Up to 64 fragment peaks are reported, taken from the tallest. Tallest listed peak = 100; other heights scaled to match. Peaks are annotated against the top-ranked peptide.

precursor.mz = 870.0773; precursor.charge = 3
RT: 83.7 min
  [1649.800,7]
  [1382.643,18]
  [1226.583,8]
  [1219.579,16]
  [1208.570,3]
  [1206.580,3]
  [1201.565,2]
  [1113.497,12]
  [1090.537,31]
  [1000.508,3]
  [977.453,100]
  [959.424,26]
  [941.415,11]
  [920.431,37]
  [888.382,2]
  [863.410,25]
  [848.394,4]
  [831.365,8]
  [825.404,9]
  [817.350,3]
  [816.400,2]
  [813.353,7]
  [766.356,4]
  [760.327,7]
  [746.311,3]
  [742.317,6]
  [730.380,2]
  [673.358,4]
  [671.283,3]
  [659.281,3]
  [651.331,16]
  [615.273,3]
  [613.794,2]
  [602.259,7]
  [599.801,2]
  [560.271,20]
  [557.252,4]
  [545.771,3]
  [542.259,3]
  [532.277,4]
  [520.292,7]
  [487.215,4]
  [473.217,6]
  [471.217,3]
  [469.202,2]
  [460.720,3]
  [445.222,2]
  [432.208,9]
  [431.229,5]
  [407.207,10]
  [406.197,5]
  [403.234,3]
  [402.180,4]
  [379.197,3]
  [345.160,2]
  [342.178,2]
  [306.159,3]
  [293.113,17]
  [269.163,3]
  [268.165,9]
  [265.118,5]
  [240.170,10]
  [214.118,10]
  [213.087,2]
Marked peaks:
m/z 306.159: y2 +MR
m/z 407.207: y3 +T
m/z 520.292: y4 +L
m/z 651.331: y5 +M
m/z 766.356: y6 +D
m/z 863.410: y7 +P
m/z 432.208: y7++
m/z 920.431: y8 +G
m/z 460.720: y8++
m/z 977.453: y9 +G
m/z 1090.537: y10 +L
m/z 545.771: y10++
m/z 1219.579: y11 +E
m/z 1382.643: y12 +Y
m/z 1649.800: y15 +PGI
m/z 825.404: y15++
m/z 214.118: b3 +AAA
m/z 345.160: b4 +M
m/z 402.180: b5 +G
m/z 473.217: b6 +A
m/z 602.259: b7 +E
m/z 659.281: b8 +G
m/z 760.327: b9 +T
m/z 831.365: b10 +A
m/z 959.424: b11 +Q
m/z 1113.497: b13 +PG
m/z 1226.583: b14 +I
m/z 1201.565: y11-H2O
m/z 816.400: y15-H2O++
m/z 742.317: b9-H2O
m/z 813.353: b10-H2O
m/z 941.415: b11-H2O
m/z 1208.570: b14-H2O
m/z 445.222: a6
m/z 213.087: int(PD)
m/z 265.118: int(YE-CO)
m/z 268.165: int(PGI)
m/z 293.113: int(YE)
m/z 406.197: int(IYE)
m/z 431.229: int(PGIY)
m/z 560.271: int(PGIYE)
m/z 673.358: int(PGIYEL)
Best candidate: AAAMGAEGTAQPGIYELGGPDMLTMR
Conf.: 99%
Calculated mass: 2607.2131 Da; Error: -1.2 ppm; Explained intensity: 88%; Cleavages seen: 21 of 25; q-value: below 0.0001; Protein: NAD-dependent epimerase/dehydratase (Pden_0492, A1AZB0); Precursor neutral mass: 2607.210 Da

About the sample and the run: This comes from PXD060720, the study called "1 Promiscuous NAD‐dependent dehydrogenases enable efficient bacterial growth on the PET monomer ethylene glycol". Sample: Paracoccus denitrificans SD1. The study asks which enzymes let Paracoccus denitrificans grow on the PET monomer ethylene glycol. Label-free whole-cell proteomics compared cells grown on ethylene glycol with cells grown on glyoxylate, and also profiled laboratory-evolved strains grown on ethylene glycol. Experimental condition: material: cells. The sample was digested using trypsin. Mass spectrometer: Orbitrap Exploris 480. Fragmentation method: HCD.